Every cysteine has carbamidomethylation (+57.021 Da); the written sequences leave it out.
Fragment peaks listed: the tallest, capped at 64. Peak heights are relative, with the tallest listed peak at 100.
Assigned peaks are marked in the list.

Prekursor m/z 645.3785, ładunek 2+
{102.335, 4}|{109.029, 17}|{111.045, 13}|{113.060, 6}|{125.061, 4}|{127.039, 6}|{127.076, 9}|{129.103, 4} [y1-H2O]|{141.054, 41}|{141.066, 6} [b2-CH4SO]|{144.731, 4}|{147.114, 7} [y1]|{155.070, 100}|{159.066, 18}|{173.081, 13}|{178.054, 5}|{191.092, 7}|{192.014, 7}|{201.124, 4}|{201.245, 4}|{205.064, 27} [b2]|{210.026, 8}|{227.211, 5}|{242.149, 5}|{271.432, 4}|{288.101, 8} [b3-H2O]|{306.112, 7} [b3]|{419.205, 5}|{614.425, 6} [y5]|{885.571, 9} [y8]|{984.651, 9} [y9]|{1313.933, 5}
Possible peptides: {"M(ox)GTVATVLQLLK": "probable"}
Mods: oxidation on M1; Error: -0.0 ppm; Bond coverage: 5 of 11; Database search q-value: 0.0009; Observed mass: 1288.742 Da

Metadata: Proteins were digested with trypsin. Note that the instrument was Orbitrap Fusion. Fragments with a clear isotope pattern were recalculated as singly charged ions.